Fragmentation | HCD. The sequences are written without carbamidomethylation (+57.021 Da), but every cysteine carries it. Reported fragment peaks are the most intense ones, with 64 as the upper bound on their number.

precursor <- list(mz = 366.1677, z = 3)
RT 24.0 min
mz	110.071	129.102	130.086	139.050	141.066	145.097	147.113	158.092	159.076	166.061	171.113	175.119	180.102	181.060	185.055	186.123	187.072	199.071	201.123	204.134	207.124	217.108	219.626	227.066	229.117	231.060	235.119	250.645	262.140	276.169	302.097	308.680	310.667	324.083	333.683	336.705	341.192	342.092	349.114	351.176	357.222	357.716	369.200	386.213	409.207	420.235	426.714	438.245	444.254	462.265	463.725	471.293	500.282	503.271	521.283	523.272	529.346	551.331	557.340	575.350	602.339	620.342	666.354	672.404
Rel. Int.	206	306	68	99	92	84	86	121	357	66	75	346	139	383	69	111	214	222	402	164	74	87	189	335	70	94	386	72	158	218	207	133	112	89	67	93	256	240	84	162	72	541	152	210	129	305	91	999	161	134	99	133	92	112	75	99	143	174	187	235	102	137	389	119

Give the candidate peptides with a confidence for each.
EDDADLPHGK, firm, 99%

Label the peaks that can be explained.
ion	m/z
y1 +K	147.113
y2 +G	204.134
y3 +H	341.192
y4 +P	438.245
y4 2+	219.626
y5 +L	551.331
y5 2+	276.169
y6 +D	666.354
y6 2+	333.683
y7 2+ +A	369.200
y8 2+ +D	426.714
y1-H2O	129.102
y1-NH3	130.086
y2-H2O	186.123
y4-H2O	420.235
b2-H2O	227.066
b3-H2O	342.092
internal-DDA	302.097
imm. H	110.071

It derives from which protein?
Protein arginine N-methyltransferase 3 (PRMT3, O60678), residues 36 to 45.

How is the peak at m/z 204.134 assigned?
At m/z 204.134 the ion is y2, which denotes the last 2 residues (GK), charge 1+.

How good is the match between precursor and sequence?
With a calculated m/z of 366.1684, the error comes to -1.8 ppm.

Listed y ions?
y1, y2, y3, y4, y5, y6, y7 and y8.